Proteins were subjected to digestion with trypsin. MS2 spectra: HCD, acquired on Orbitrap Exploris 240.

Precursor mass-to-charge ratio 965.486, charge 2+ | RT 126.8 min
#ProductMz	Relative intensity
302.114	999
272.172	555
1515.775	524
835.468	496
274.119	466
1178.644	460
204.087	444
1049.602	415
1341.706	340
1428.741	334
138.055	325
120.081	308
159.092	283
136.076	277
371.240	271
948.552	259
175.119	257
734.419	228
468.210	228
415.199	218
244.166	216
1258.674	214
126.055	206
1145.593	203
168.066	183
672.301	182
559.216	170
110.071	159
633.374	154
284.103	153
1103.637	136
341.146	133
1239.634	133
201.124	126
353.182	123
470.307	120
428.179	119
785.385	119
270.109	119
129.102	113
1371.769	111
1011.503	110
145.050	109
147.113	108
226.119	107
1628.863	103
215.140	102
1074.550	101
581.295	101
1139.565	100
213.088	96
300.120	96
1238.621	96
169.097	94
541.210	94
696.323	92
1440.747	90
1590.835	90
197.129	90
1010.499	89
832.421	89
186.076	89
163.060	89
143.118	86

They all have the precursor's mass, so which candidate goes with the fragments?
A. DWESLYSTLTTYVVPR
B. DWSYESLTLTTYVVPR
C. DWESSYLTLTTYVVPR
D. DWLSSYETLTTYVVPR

D: DWLSSYETLTTYVVPR.

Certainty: confident, 99%
Matched peaks: imm Y at 136.08, imm W at 159.09, y(1) at 175.12, VP internal at 197.13, LS internal at 201.12, TL internal at 215.14, y(2) at 272.17, a(2) at 274.12, b(2)-H2O at 284.10, b(2) at 302.11, y(3) at 371.24, b(3) at 415.20, y(4) at 470.31, y(5) at 633.37, y(6) at 734.42, y(7) at 835.47, y(8) at 948.55, y(9) at 1049.60, y(10) at 1178.64, y(11) at 1341.71, y(12) at 1428.74, y(13) at 1515.78, y(14) at 1628.86